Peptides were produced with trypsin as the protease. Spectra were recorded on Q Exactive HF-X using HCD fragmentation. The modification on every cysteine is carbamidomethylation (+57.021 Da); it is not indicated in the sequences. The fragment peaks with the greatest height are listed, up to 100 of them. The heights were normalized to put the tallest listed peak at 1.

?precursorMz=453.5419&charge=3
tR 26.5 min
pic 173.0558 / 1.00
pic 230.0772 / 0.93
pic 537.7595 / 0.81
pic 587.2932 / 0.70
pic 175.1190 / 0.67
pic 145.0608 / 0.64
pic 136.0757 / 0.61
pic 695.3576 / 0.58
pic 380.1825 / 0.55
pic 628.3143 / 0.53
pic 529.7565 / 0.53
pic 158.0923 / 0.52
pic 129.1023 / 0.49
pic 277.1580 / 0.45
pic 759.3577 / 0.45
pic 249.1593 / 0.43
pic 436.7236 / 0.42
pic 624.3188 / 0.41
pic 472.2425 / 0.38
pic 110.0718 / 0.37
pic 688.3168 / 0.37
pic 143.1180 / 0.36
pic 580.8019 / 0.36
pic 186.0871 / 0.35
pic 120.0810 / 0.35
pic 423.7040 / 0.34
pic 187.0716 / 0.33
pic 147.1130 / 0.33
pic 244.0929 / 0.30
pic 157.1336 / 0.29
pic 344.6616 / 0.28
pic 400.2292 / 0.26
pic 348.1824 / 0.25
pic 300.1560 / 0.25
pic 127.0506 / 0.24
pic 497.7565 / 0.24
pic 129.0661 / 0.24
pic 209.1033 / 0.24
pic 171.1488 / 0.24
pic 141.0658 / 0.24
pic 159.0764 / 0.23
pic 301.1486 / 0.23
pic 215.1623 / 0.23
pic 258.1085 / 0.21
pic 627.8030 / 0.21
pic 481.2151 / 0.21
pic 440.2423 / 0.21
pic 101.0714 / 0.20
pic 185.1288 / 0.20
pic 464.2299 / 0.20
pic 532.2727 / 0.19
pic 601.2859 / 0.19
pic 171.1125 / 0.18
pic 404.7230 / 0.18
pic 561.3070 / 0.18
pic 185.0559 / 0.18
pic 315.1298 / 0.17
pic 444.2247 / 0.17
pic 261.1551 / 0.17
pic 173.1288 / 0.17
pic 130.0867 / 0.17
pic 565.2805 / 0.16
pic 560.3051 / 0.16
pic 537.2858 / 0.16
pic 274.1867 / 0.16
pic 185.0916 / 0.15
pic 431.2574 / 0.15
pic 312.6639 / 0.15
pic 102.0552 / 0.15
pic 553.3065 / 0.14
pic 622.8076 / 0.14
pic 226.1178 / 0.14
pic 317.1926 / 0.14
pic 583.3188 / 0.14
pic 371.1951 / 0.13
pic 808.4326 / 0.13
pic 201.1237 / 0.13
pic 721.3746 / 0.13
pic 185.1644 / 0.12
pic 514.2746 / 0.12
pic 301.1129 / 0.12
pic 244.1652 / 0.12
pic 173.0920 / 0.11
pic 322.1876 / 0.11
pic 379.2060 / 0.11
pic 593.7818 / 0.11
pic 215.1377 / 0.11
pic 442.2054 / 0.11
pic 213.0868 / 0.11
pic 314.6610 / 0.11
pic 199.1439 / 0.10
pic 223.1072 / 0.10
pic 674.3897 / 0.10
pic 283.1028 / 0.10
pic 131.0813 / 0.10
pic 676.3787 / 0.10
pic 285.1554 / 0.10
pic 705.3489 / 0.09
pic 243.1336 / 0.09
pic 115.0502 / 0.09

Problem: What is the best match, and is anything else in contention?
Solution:
1. DGGADALASHM[Oxidation]AAR 0.99

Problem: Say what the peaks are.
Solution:
m/z 110.0718: immonium H
m/z 145.0608: a2
m/z 158.0923: y1-NH3
m/z 173.0558: b2
m/z 175.1190: y1
m/z 186.0871: internal GGA
m/z 230.0772: b3
m/z 244.0929: internal GAD
m/z 258.1085: internal ADA
m/z 283.1028: b4-H2O
m/z 300.1560: internal DAL
m/z 301.1129: b4
m/z 301.1486: y5^2
m/z 312.6639: y6-CH4SO^2
m/z 315.1298: internal GADA
m/z 317.1926: y3
m/z 344.6616: y6^2
m/z 348.1824: y7-CH4SO^2
m/z 371.1951: internal ADAL
m/z 380.1825: y7^2
m/z 400.2292: y4-CH4SO
m/z 404.7230: y8-CH4SO^2
m/z 436.7236: y8^2
m/z 440.2423: y9-CH4SO^2
m/z 464.2299: y4
m/z 472.2425: y9^2
m/z 497.7565: y10-CH4SO^2
m/z 529.7565: y10^2
m/z 537.2858: y5-CH4SO
m/z 565.2805: y11^2
m/z 593.7818: y12^2
m/z 601.2859: y5
m/z 624.3188: y6-CH4SO
m/z 688.3168: y6
m/z 695.3576: y7-CH4SO
m/z 759.3577: y7

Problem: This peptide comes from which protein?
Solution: High mobility group protein (HMG, D8LKV0), residues 209 to 222.

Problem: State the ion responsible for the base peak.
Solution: The signal at m/z 173.0558 corresponds to b2, namely the first 2 residues (DG), charge 1+.